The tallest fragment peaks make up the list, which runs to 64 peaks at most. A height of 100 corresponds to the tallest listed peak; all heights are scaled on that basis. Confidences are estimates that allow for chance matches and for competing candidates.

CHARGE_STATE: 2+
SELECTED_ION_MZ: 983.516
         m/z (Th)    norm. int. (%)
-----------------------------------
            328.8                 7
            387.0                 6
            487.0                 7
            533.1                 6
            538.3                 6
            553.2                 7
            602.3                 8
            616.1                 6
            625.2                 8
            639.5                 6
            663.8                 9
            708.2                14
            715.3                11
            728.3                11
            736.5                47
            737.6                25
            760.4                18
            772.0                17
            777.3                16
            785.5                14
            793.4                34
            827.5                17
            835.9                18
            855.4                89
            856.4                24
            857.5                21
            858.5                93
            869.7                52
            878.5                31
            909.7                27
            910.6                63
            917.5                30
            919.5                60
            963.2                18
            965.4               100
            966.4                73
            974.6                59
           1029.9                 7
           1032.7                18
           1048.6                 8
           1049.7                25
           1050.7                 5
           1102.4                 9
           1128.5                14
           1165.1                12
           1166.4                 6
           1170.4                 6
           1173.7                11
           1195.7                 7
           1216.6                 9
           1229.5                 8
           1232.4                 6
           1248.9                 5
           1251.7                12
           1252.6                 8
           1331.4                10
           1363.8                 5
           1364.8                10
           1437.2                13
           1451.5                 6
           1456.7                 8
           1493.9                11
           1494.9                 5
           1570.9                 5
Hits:
  SQKEEISDQKPIEH(+57.02)IK - tentative
  SQKEEISDQKPIE(+57.02)HIK - doubtful
The doubt is over which residue is modified.
Observed mass: 1965.017 Da
Peak assignments, taking the likeliest candidate: 602.3 [b(5)], 715.3 [b(6)], 785.5 [b(7)-NH3], 793.4 [y(6)], 910.6 [b(15)^2], 917.5 [b(8)], 974.6 [precursor-H2O^2], 1032.7 [y(8)-NH3], 1049.7 [y(8)], 1050.7 [y(8) iso1], 1173.7 [b(10)], 1251.7 [y(10)], 1364.8 [y(11)], 1493.9 [y(12)]

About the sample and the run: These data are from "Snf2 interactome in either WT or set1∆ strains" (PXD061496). The sample is from Saccharomyces cerevisiae. Sample details: material: Snf2-GFP affinity purification; extract: GFP nanobody pull-down, in-gel trypsin digest. The proteins were cleaved with trypsin. Spectrometer: Orbitrap Fusion. The fragment scans are low resolution (about ±0.5 m/z).